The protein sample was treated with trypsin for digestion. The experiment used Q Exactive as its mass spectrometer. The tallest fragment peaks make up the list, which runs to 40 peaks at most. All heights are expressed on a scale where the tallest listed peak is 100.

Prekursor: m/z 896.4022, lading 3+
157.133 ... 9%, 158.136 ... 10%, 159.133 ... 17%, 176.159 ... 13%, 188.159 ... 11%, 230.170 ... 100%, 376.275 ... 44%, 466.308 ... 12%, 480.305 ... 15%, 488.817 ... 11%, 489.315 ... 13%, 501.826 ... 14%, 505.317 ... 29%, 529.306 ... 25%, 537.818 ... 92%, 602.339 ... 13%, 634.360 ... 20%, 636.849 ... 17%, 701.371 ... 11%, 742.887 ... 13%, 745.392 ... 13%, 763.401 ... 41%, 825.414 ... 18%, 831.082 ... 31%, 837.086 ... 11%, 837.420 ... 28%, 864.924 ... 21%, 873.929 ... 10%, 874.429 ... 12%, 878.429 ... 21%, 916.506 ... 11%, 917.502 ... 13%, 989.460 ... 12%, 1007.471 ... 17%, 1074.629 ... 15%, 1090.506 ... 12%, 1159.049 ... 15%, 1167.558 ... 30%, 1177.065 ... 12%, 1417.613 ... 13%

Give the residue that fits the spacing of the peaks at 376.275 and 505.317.
Measured gap 129.042 versus residue mass 129.043: a match to glutamate (E).

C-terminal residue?
It is lysine (K).

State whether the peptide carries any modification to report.
The answer is yes: a TMT 6/10/11-plex tag on the N-terminus, a TMT 6/10/11-plex tag on K1, phosphorylation on S7, phosphorylation on T9 and a TMT 6/10/11-plex tag on K15.

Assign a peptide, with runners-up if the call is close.
(+229.16)-K(+229.16)RSEDES(+79.97)ET(+79.97)EDEEEK(+229.16)
Confidence in the match: secure, 99%

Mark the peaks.
230.170 is cleaved tag; 376.275 is y1; 480.305 is b4++; 505.317 is y2; 529.306 is b5-NH3++; 537.818 is b5++; 602.339 is b6++; 634.360 is y3; 636.849 is b7-H3PO4++; 701.371 is b8-H3PO4++; 745.392 is y4-H2O; 763.401 is y4; 878.429 is y5; 989.460 is y6-H2O; 1007.471 is y6; 1074.629 is b5; 1090.506 is y7-H3PO4

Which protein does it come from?
DNA replication licensing factor MCM3 (MCM3, P25205), residues 666 to 680.

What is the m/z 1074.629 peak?
Peak at m/z 1074.629, assigned b5: the first 5 residues (KRSED), charge 1+.

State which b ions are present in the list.
b4, b5 and b6.

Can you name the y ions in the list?
y1, y2, y3, y4, y5 and y6.